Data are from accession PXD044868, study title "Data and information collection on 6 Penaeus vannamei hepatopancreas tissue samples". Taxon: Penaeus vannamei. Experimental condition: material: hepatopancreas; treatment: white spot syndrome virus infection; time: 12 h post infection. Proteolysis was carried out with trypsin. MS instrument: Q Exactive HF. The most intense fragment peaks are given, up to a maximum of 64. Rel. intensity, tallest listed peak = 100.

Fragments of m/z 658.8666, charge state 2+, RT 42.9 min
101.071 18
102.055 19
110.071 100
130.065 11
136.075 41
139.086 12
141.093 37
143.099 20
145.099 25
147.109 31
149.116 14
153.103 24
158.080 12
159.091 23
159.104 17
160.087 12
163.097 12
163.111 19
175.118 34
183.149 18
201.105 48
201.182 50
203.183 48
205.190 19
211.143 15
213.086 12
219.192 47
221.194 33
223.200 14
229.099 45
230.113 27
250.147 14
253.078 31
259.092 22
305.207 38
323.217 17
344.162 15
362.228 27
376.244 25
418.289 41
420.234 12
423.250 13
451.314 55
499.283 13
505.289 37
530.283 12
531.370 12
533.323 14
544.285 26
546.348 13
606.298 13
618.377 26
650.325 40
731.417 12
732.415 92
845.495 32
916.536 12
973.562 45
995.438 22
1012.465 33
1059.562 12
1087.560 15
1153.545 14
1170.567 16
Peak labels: imm. Q (101.071), imm. E (102.055), y2-H2O (229.099), y3 (344.162), b1 (376.244), b2 (505.289), b3 (618.377), b4 (732.415), b5 (845.495), b6 (973.562)
Ranking:
#1 (itraq8)-AELNIQPMP - 0.99
Theoretical neutral mass: 1315.7113 Da | Mass error: +5.6 ppm | Intensity explained: 21% | Cleavages seen: 6 of 8 | From protein: Multifunctional fusion protein (C7M84_007666, A0A3R7M733) | Taxon: Penaeus vannamei | Observed mass: 1315.719 Da | Order taken from the database: P7-P9